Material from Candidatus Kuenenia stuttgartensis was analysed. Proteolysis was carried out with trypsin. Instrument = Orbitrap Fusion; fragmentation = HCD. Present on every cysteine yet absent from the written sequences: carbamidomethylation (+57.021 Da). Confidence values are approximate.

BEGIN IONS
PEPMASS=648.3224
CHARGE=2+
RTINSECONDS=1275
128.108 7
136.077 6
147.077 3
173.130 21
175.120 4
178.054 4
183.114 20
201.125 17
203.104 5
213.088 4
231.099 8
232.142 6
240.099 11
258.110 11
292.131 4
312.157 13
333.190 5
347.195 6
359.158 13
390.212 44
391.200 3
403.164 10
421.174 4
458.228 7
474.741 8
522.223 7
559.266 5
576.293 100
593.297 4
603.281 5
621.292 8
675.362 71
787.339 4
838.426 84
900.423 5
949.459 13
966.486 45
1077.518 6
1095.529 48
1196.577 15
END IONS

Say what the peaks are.
y1 +R = 175.120, y2 +G = 232.142, y3 +T = 333.190, y4 +G = 390.212, y5 +W = 576.293, y6 +V = 675.362, y7 +Y = 838.426, y8 +Q = 966.486, y9 +E = 1095.529, y10 +T = 1196.577, b2 +VT = 201.125, b4 +EQ = 458.228, b5 +Y = 621.292, y5-NH3 = 559.266, y8-NH3 = 949.459, y8-H2O(2+) = 474.741, y9-H2O = 1077.518, b2-H2O = 183.114, b3-H2O = 312.157, b5-H2O = 603.281, a2 = 173.130, a5 = 593.297, int(TE-CO) = 203.104, int(TE-H2O) = 213.088, int(TE) = 231.099, int(EQ-H2O) = 240.099, int(EQ) = 258.110, int(QY) = 292.131, int(TEQ) = 359.158, int(QYV) = 391.200, int(EQY-H2O) = 403.164, int(EQY) = 421.174, int(TEQY) = 522.223, imm(Y) = 136.077

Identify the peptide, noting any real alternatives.
* VTEQYVWGTGR	99%

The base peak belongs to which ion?
Identity of m/z 576.293: y5 - the last 5 residues (WGTGR), charge 1+.